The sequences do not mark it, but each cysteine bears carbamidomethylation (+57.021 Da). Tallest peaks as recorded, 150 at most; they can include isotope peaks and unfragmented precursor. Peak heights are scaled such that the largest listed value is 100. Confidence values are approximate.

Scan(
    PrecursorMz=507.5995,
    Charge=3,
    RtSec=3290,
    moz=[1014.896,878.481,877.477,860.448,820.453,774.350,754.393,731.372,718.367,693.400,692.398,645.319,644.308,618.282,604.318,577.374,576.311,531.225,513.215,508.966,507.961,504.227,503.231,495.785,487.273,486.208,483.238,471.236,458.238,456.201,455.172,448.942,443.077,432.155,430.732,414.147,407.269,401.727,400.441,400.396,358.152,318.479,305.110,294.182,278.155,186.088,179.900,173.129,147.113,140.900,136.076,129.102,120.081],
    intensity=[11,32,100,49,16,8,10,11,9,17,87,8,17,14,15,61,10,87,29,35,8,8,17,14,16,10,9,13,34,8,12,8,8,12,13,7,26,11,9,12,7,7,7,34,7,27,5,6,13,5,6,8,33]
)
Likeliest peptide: AN(+0.98)GMGVIGQDGLLFK (almost certain)
PTMs: deamidation on N2; Molecular formula: C67H109N17O21S; Monoisotopic mass: 1519.7705 Da; Precursor mass error: +4.1 ppm; Explained intensity: 70%; Backbone bonds with an ion: 9 of 14; Protein: Exosome complex component RRP40 (EXOSC3, Q9NQT5); Location: 187-201; Neutral mass: 1519.777 Da; Residues whose order the peaks leave open: A1-G5, G11-L12
Labelled peaks:
m/z 877.48: y8
m/z 531.23: b6
m/z 692.40: y6
m/z 577.37: y5
m/z 860.45: y8-17
m/z 294.18: y2
m/z 120.08: immonium F
m/z 878.48: y8 isotope
m/z 513.22: b6-18
m/z 186.09: int(GQ)
m/z 407.27: y3
m/z 644.31: b7
m/z 503.23: a6
m/z 693.40: y6 isotope
m/z 820.45: y7
m/z 487.27: y9-17^2
m/z 495.79: y9^2
m/z 430.73: y8-17^2
m/z 147.11: y1
m/z 432.16: b5
m/z 401.73: y7-18^2
m/z 129.10: y1-18
m/z 414.15: b5-18

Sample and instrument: Sampled organism(s): Homo sapiens. Enzyme used for proteolysis: trypsin. For these spectra the fragmentation method was HCD.